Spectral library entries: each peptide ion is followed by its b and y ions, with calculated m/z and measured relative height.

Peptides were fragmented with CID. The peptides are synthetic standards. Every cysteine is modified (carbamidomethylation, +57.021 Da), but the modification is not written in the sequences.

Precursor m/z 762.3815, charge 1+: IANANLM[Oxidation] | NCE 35
279.137: 12 = y2
299.171: 5 = b3
370.208: 5 = b4
393.180: 23 = y3
464.217: 16 = y4
484.251: 38 = b5
578.260: 45 = y5
597.336: 100 = b6
649.297: 4 = y6

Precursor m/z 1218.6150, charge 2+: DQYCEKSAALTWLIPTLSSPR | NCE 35
446.236: 1 = y4
660.367: 7 = y6
696.229: 3 = b5
727.324: 1 = b12(2+)
757.420: 77 = y7
824.324: 3 = b6
840.409: 2 = b14(2+)
870.504: 23 = y8
888.935: 4 = b15(2+)
911.356: 5 = b7
935.525: 1 = y17(2+)
939.459: 2 = b16(2+)
982.393: 4 = b8
983.588: 19 = y9
1015.541: 4 = y18(2+)
1039.517: 7 = b18(2+)
1053.431: 82 = b9
1083.033: 100 = b19(2+)
1097.072: 5 = y19(2+)
1131.559: 2 = b20(2+)
1161.102: 22 = y20(2+)
1166.515: 10 = b10
1169.668: 27 = y10
1267.562: 31 = b11
1270.715: 26 = y11
1383.799: 43 = y12
1453.642: 4 = b12
1454.837: 16 = y13
1525.874: 9 = y14
1566.726: 7 = b13
1612.906: 20 = y15
1679.810: 30 = b14
1741.001: 4 = y16
1776.863: 12 = b15
1870.043: 1 = y17
1990.994: 1 = b17

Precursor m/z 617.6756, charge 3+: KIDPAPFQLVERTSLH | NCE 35
242.186: 3 = b2
263.155: 2 = b5(2+)
269.161: 2 = y2
307.174: 1 = y5(2+)
311.682: 3 = b6(2+)
356.193: 3 = y3
357.213: 16 = b3
371.696: 2 = y6(2+)
385.216: 2 = b7(2+)
421.230: 9 = y7(2+)
449.245: 3 = b8(2+)
454.266: 2 = b4
457.241: 3 = y4
477.772: 7 = y8(2+)
505.787: 11 = b9(2+)
525.303: 9 = b5
541.801: 4 = y9(2+)
555.321: 4 = b10(2+)
663.862: 21 = y11(2+)
697.893: 4 = b12(2+)
699.380: 4 = y12(2+)
742.384: 10 = y6
748.417: 100 = b13(2+)
769.424: 7 = b7
791.933: 6 = b14(2+)
805.420: 54 = y14(2+)
841.453: 16 = y7
848.475: 27 = b15(2+)
861.962: 37 = y15(2+)
897.483: 4 = b8
954.537: 7 = y8
1010.567: 4 = b9
1082.595: 2 = y9

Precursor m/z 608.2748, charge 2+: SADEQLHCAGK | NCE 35
204.134: 10 = y2
274.103: 16 = b3
275.171: 13 = y3
403.146: 10 = b4
407.205: 3 = y7(2+)
435.202: 70 = y4
471.727: 29 = y8(2+)
506.711: 2 = b9(2+)
529.240: 72 = y9(2+)
531.205: 13 = b5
535.222: 4 = b10(2+)
564.759: 14 = y10(2+)
572.261: 100 = y5
644.289: 17 = b6
685.345: 54 = y6
781.348: 41 = b7
813.404: 33 = y7
941.378: 15 = b8
942.446: 20 = y8
1012.415: 27 = b9
1057.473: 13 = y9
1069.437: 18 = b10

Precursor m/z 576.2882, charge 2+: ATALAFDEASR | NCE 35
173.092: 1 = b2
175.119: 2 = y1
244.129: 5 = b3
262.151: 9 = y2
333.188: 8 = y3
357.213: 15 = b4
428.250: 27 = b5
454.727: 3 = y8(2+)
462.231: 16 = y4
490.246: 19 = y9(2+)
540.770: 2 = y10(2+)
690.346: 5 = b7
724.326: 100 = y6
795.363: 77 = y7
819.388: 4 = b8
890.425: 8 = b9
908.447: 15 = y8
977.457: 3 = b10
979.484: 14 = y9

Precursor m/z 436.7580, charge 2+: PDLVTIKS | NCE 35
213.087: 81 = b2
224.642: 4 = y4(2+)
234.145: 35 = y2
326.171: 67 = b3
347.229: 14 = y3
384.237: 35 = b7(2+)
388.232: 12 = y7(2+)
425.239: 59 = b4
448.277: 59 = y4
526.287: 28 = b5
547.345: 70 = y5
639.371: 80 = b6
660.429: 100 = y6
767.466: 13 = b7
775.456: 39 = y7

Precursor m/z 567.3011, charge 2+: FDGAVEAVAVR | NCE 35
175.119: 5 = y1
263.103: 14 = b2
274.187: 12 = y2
320.124: 12 = b3
345.224: 45 = y3
372.224: 1 = y7(2+)
391.161: 23 = b4
436.253: 2 = y9(2+)
444.293: 26 = y4
490.230: 32 = b5
515.330: 31 = y5
619.272: 11 = b6
644.373: 100 = y6
690.309: 11 = b7
743.441: 69 = y7
789.378: 18 = b8
814.478: 5 = y8
860.415: 10 = b9
871.500: 33 = y9
959.483: 8 = b10
986.527: 3 = y10

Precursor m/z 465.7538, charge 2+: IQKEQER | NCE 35
175.119: 4 = y1
242.150: 23 = b2
304.162: 2 = y2
345.182: 12 = y5(2+)
370.245: 4 = b3
409.212: 16 = y6(2+)
432.220: 9 = y3
499.287: 5 = b4
561.263: 30 = y4
689.358: 100 = y5
756.389: 4 = b6
817.416: 2 = y6

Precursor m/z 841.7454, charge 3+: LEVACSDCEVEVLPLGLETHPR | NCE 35
243.134: 5 = b2
272.172: 2 = y2
342.202: 9 = b3
405.217: 2 = y7(2+)
409.231: 2 = y3
413.239: 6 = b4
510.278: 22 = y4
566.827: 6 = y10(2+)
573.270: 6 = b5
616.362: 2 = y11(2+)
639.321: 5 = y5
660.302: 2 = b6
680.883: 3 = y12(2+)
730.417: 6 = y13(2+)
752.405: 4 = y6
775.329: 4 = b7
794.938: 4 = y14(2+)
809.426: 10 = y7
874.954: 14 = y15(2+)
922.510: 3 = y8
932.467: 22 = y16(2+)
975.983: 72 = y17(2+)
1019.563: 37 = y9
1055.998: 85 = y18(2+)
1064.402: 3 = b9
1091.517: 100 = y19(2+)
1126.532: 4 = b20(2+)
1132.647: 7 = y10
1141.051: 61 = y20(2+)
1163.471: 5 = b10
1231.716: 1 = y11
1292.513: 7 = b11
1360.758: 1 = y12
1391.582: 4 = b12
1504.666: 5 = b13

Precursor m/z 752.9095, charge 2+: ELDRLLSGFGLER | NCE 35
243.134: 1 = b2
304.162: 2 = y2
358.161: 1 = b3
417.246: 2 = y3
439.740: 2 = y8(2+)
474.267: 9 = y4
496.282: 3 = y9(2+)
514.262: 13 = b4
544.790: 1 = b10(2+)
574.333: 100 = y10(2+)
601.332: 2 = b11(2+)
621.336: 6 = y5
627.346: 5 = b5
631.846: 10 = y11(2+)
678.357: 22 = y6
688.388: 82 = y12(2+)
740.430: 10 = b6
765.389: 41 = y7
827.462: 7 = b7
878.473: 35 = y8
884.484: 5 = b8
991.557: 35 = y9
1031.552: 11 = b9
1088.573: 12 = b10
1201.658: 12 = b11
1330.700: 33 = b12

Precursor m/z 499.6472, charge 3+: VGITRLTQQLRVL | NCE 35
157.097: 3 = b2
231.170: 5 = y2
270.181: 5 = b3
314.711: 2 = y5(2+)
371.229: 8 = b4
378.740: 3 = y6(2+)
387.271: 15 = y3
429.264: 8 = y7(2+)
435.264: 10 = b8(2+)
485.806: 55 = y8(2+)
555.835: 5 = b10(2+)
563.856: 11 = y9(2+)
614.380: 65 = y10(2+)
628.414: 18 = y5
633.886: 6 = b11(2+)
640.414: 6 = b6
670.922: 63 = y11(2+)
683.420: 26 = b12(2+)
699.433: 100 = y12(2+)
741.462: 3 = b7
756.473: 6 = y6
857.520: 2 = y7
869.520: 2 = b8